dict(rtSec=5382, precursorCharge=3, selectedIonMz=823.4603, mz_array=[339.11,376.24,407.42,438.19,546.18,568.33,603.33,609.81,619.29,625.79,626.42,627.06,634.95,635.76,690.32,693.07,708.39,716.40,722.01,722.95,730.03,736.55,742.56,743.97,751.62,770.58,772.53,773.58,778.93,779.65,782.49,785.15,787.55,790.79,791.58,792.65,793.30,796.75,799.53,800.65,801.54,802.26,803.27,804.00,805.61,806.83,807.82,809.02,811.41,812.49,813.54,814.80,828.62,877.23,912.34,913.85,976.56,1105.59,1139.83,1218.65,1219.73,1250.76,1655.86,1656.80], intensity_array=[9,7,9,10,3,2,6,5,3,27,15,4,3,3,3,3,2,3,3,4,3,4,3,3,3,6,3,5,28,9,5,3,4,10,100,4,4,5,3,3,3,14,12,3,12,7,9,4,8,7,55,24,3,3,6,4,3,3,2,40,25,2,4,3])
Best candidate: (+229.16)-ATNESEDEIPQLVPIGK(+42.01)K(+229.16)
Certainty: very high
PTMs: a TMT 6/10/11-plex tag on the N-terminus, acetylation on K17 and a TMT 6/10/11-plex tag on K18; Precursor mass error: +0.6 ppm; Matched intensity: 38%; Cleavages seen: 8 of 17; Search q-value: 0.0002; Organism: Homo sapiens; Measured neutral mass: 2467.359 Da
Peaks accounted for: 813.54 y5, 1218.65 b9, 778.93 b12++, 625.79 y9++, 1219.73 b9 13C, 407.42 y5++, 376.24 y1, 603.33 y3, 609.81 b9++, 1655.86 b13, 828.62 b13++, 1105.59 b8, 976.56 b7, 1656.80 b13 13C, 716.40 y4, 1250.76 y9

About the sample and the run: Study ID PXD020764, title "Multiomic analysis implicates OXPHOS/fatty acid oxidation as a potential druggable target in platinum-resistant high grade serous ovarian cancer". Taxonomy: Homo sapiens. Sample details: material: cells; health: high grade serous ovarian cancer; extract: acetyl-lysine peptide enrichment (acetylome); multiplexed conditions: cell line pairs (platinum-sensitive and resistant), carboplatin 8 h, 24 h or vehicle, plus bridge channel. The digestion used trypsin. Instrument used: Orbitrap Fusion. Fragmentation used: CID. MS2 resolution: low (0.5 m/z tolerance).